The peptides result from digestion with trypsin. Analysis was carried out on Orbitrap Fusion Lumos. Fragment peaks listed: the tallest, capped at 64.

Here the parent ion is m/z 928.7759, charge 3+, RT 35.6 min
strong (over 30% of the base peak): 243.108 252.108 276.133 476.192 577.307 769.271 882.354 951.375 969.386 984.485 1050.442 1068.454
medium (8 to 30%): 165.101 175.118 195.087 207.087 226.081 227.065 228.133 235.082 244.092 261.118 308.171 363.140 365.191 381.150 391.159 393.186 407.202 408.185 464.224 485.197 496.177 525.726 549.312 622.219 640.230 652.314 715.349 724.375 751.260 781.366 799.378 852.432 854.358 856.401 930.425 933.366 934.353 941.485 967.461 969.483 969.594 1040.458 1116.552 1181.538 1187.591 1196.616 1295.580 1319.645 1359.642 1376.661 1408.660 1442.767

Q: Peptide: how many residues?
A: A total of 26 residues.

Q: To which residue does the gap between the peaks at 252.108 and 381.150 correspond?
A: The gap is 129.042, which matches glutamate (E), residue mass 129.043.

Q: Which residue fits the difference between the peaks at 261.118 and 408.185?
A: The difference is 147.067, which corresponds to phenylalanine (F), residue mass 147.068.

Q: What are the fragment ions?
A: 951.375 b9-H2O, 769.271 b7, 252.108 b2, 984.485 y9, 1068.454 b10, 969.386 b9, 276.133 int FQ, 882.354 b8, 243.108 y2-H2O, 1050.442 b10-H2O, 476.192 b9-H2O²⁺, 577.307 int PATHGI, 967.461 y9-NH3, 228.133 int LN, 1376.661 y13, 1181.538 b11, 496.177 b4, 751.260 b7-H2O, 799.378 y7-NH3, 244.092 y2-NH3, 235.082 b2-NH3, 363.140 b3-H2O, 1295.580 b12, 391.159 y3-NH3, 640.230 b6, 464.224 int PATHG, 1319.645 y12, 261.118 y2, 622.219 b6-H2O, 1359.642 y13-NH3, 381.150 b3, 525.726 b10-H2O²⁺, 195.087 int HG, 1040.458 a10, 308.171 int HGI, 407.202 int THPA, 1408.660 b13, 854.358 a8, 393.186 int GPTH, 485.197 b9²⁺, 715.349 y6, 408.185 y3

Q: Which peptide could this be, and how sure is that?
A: HNEDGSELSVLNLGPTHPATHGIFQN - 99%

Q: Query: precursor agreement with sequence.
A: A theoretical m/z of 928.7827 puts the error at -7.3 ppm.